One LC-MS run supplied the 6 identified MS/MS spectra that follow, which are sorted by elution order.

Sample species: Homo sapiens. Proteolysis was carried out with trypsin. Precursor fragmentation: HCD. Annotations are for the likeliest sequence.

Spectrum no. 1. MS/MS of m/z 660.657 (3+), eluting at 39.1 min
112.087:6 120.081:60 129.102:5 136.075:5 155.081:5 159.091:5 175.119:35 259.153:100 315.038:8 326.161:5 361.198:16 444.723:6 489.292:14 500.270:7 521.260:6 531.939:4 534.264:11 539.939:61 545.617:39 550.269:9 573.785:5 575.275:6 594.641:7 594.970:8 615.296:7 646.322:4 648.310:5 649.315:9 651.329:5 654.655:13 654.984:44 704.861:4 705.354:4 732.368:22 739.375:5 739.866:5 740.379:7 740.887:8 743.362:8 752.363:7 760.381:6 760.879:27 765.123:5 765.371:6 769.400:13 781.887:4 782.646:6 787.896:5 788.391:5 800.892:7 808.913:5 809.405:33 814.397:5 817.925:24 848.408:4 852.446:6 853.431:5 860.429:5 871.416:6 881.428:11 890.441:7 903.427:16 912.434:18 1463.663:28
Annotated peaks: {"y1": 175.119, "y3(2+)": 259.153, "y5": 760.381, "y7(2+)": 444.723, "y9(2+)": 550.269, "y12(2+)": 740.887, "y13(2+)": 769.400, "y14(2+)": 817.925, "y14(3+)": 545.617, "b8": 881.428, "b11(2+)": 575.275, "b14": 1463.663, "b16(2+)": 903.427, "y3-NH3": 500.270, "y4-NH3": 615.296, "y5-NH3": 743.362, "y6-NH3": 814.397, "y7-NH3": 871.416, "y12-NH3(2+)": 732.368, "y13-NH3(2+)": 760.879, "y14-H2O(2+)": 808.913, "y14-NH3(2+)": 809.405, "a8": 853.431, "p-H2O(3+)": 654.655, "p-NH3(3+)": 654.984, "internal PG": 155.081, "immonium R-NH3": 112.087, "immonium F": 120.081, "immonium W": 159.091}
Peptide: [-17.0265]-QSFPGPRQPNGAQDWRR
Match probability: 0.99
Observed mass: 1978.949 Da
Stretches of unproven order: Q1-F3, P6-Q8, P9-N10, Q13-D14, W15-R16

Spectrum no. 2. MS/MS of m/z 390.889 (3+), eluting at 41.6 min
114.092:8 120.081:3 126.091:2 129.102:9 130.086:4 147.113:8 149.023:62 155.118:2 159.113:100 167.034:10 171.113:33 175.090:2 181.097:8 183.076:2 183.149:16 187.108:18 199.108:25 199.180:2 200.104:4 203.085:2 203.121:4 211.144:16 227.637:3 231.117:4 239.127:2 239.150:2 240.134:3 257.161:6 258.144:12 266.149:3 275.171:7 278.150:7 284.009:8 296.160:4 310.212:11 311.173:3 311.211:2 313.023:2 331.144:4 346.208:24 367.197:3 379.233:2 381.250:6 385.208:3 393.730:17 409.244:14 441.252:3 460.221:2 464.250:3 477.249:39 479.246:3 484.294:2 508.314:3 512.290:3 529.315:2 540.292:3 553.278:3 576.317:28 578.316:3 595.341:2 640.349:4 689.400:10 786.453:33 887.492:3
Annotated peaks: {"y1": 147.113, "y2": 275.171, "y3": 346.208, "y4": 477.249, "y4(2+)": 239.127, "y5": 576.317, "y6": 689.400, "y7": 786.453, "y7(2+)": 393.730, "b2": 187.108, "b4": 385.208, "b6": 595.341, "y1-H2O": 129.102, "y1-NH3": 130.086, "y2-H2O": 257.161, "y2-NH3": 258.144, "y4-NH3": 460.221, "b3-H2O": 266.149, "b4-H2O": 367.197, "b5-H2O": 464.250, "a2": 159.113, "internal PT-CO": 171.113, "internal MA-CO": 175.090, "internal PT-H2O": 181.097, "internal PL-CO": 183.149, "internal PT": 199.108, "internal AQ": 200.104, "internal MA": 203.085, "internal VM-CO": 203.121, "internal PL": 211.144, "internal VM": 231.117, "internal PTP-H2O": 278.150, "internal PTP": 296.160, "internal PLV": 310.212, "internal MAQ": 331.144, "internal PTPL": 409.244, "internal PLVM": 441.252, "internal PTPLV": 508.314, "internal PLVMA": 512.290, "internal PLVMAQ": 640.349}
Peptide: SVPTPLVMAQK
Match probability: 0.99
Observed mass: 1169.645 Da
Stretches of unproven order: S1-V2, P3-T4

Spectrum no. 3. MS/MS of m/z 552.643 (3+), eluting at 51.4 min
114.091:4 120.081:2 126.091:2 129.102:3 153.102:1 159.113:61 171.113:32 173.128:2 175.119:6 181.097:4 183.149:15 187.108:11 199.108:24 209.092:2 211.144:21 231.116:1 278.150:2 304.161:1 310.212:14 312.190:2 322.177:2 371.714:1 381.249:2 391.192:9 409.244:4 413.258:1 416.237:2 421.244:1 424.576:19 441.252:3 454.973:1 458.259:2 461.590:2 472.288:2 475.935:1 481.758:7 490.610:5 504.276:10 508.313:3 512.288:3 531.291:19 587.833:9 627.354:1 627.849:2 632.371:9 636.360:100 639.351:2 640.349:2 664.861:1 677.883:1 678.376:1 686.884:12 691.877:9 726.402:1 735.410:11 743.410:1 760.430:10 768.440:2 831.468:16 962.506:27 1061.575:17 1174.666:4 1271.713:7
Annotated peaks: {"y1": 175.119, "y2": 304.161, "y3": 391.192, "y4": 504.276, "y5": 632.371, "y6": 760.430, "y7": 831.468, "y7(2+)": 416.237, "y8": 962.506, "y8(2+)": 481.758, "y9": 1061.575, "y9(2+)": 531.291, "y10": 1174.666, "y10(2+)": 587.833, "y11": 1271.713, "y11(2+)": 636.360, "y12(2+)": 686.884, "y12(3+)": 458.259, "y13(2+)": 735.410, "y13(3+)": 490.610, "b2": 187.108, "y6-NH3": 743.410, "y6-H2O(2+)": 371.714, "y11-H2O(2+)": 627.354, "y11-NH3(2+)": 627.849, "y12-H2O(2+)": 677.883, "y12-NH3(2+)": 678.376, "y13-H2O(2+)": 726.402, "a2": 159.113, "internal PT-CO": 171.113, "internal PT-H2O": 181.097, "internal PL-CO": 183.149, "internal PT": 199.108, "internal PL": 211.144, "internal VM": 231.116, "internal PLV": 310.212, "internal TPL": 312.190, "internal PTPL": 409.244, "internal PLVM": 441.252, "internal PTPLV": 508.313, "internal PLVMA": 512.288, "internal PTPLVM": 639.351, "internal PLVMAQ": 640.349}
Peptide: SVPTPLVMAQKISER
Match probability: 0.99
Observed mass: 1654.907 Da
Stretches of unproven order: S1-V2

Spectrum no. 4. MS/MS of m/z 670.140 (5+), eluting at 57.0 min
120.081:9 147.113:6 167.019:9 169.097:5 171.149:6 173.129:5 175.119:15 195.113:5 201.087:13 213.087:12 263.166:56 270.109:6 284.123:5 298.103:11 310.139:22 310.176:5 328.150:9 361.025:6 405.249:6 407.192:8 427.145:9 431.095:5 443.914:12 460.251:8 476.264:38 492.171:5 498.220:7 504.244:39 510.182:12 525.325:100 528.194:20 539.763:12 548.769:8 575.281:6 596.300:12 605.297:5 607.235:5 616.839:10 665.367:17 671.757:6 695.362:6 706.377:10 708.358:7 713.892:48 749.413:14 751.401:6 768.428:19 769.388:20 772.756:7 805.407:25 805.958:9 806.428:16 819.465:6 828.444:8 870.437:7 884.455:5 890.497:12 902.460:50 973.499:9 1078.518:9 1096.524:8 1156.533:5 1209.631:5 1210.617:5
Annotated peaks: {"y1": 175.119, "y4": 525.325, "y4(2+)": 263.166, "y11(2+)": 616.839, "y12(2+)": 665.367, "y12(3+)": 443.914, "y13(2+)": 713.892, "y13(3+)": 476.264, "y14(2+)": 749.413, "y15(2+)": 805.958, "y22(3+)": 772.756, "b3": 298.103, "b4": 427.145, "b5": 528.194, "b5-H2O": 510.182, "b6-H2O": 607.235, "a3": 270.109, "internal PA": 169.097, "internal PP": 195.113, "internal AE": 201.087, "internal PD": 213.087, "internal PPD": 310.139, "internal ETP": 328.150, "internal PPPL": 405.249, "internal PPPD": 407.192, "internal PSTPD": 498.220, "internal PPPPD": 504.244, "internal PPDPPA": 575.281}
Peptide: [-17.0265]-QDAETPPPPDPPAPETLLAPPPLPSTPDPPRR
Match probability: 0.90
Observed mass: 3345.664 Da
Stretches of unproven order: Q1-A3, P6-D10, P11-L17, P22-D28, P29-R31

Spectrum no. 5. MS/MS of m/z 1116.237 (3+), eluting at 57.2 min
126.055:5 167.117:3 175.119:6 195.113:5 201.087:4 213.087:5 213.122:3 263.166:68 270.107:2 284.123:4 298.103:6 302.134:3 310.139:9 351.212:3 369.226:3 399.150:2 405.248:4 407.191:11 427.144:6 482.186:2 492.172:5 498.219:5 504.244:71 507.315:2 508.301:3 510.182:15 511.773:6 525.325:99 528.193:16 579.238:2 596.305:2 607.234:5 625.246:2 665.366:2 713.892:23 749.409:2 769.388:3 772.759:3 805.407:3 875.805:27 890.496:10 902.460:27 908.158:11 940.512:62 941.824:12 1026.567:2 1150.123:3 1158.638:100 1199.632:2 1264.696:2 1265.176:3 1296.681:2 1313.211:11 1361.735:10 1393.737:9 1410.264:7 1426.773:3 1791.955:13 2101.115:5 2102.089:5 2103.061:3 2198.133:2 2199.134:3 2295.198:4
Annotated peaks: {"y1": 175.119, "y4": 525.325, "y4(2+)": 263.166, "y9(2+)": 511.773, "y12(2+)": 665.366, "y13": 1426.773, "y13(2+)": 713.892, "y14(2+)": 749.409, "y22(2+)": 1158.638, "y25(2+)": 1313.211, "y26(2+)": 1361.735, "y27(2+)": 1410.264, "b3": 298.103, "b4": 427.144, "b5": 528.193, "b6": 625.246, "y4-H2O": 507.315, "y4-NH3": 508.301, "y22-NH3(2+)": 1150.123, "b5-H2O": 510.182, "b6-H2O": 607.234, "a3": 270.107, "a4": 399.150, "internal PP-CO": 167.117, "internal PP": 195.113, "internal AE": 201.087, "internal PD": 213.087, "internal AET-H2O": 284.123, "internal AET": 302.134, "internal PPD": 310.139, "internal PPR": 351.212, "internal PPPL": 405.248, "internal PPPD": 407.191, "internal PSTPD": 498.219, "internal PPPPD": 504.244}
Peptide: [-17.0265]-QDAETPPPPDPPAPETLLAPPPLPSTPDPPRR
Match probability: 0.90
Observed mass: 3345.689 Da
Stretches of unproven order: Q1-A3, P8-D10, P11-L18, P21-L23, P24-D28, P29-R31

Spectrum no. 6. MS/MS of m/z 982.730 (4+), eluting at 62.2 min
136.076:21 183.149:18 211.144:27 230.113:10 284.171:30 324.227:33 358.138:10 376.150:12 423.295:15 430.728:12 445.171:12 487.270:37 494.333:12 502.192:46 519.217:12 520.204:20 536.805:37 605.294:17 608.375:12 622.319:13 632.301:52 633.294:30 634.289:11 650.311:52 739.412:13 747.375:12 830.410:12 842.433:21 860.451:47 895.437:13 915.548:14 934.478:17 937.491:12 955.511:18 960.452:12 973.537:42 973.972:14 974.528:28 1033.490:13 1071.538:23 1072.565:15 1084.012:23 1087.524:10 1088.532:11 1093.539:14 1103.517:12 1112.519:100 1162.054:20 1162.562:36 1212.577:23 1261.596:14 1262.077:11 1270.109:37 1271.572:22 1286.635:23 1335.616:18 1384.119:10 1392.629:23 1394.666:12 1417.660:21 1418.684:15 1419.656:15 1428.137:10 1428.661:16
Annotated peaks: {"y2": 284.171, "y8": 934.478, "y9": 1071.538, "y11": 1286.635, "y12": 1417.660, "y16(2+)": 895.437, "y18(2+)": 1033.490, "y19(2+)": 1084.012, "y20(2+)": 1112.519, "y21(2+)": 1162.054, "y22(2+)": 1212.577, "y23(2+)": 1270.109, "y24(2+)": 1335.616, "y25(2+)": 1392.629, "y26(2+)": 1428.137, "b2": 230.113, "b6": 650.311, "b7": 747.375, "b8": 860.451, "b9": 973.537, "y7-NH3": 830.410, "y20-H2O(2+)": 1103.517, "y23-NH3(2+)": 1261.596, "y25-NH3(2+)": 1384.119, "y26-NH3(2+)": 1419.656, "b3-NH3": 376.150, "b5-H2O": 519.217, "b5-NH3": 520.204, "b6-H2O": 632.301, "b6-NH3": 633.294, "b8-H2O": 842.433, "b9-H2O": 955.511, "a6": 622.319, "internal IP-CO": 183.149, "internal IP": 211.144, "internal IPI": 324.227, "internal PIIV": 423.295, "internal PIIVA": 494.333, "internal PIIVAN": 608.375, "immonium Y": 136.076, "y21(2+) isotope": 1162.562}
Peptide: QTYSGIPIIVANMDTVGTFEMAAVMSQHSMFTAIHK picked at isotope +1
Match probability: 0.90
Observed mass: 3926.891 Da (M+1 peak)
Stretches of unproven order: Q1-T2, Y3-I6, F19-E20, M21-V24, S26-Q27, S29-I34, H35-K36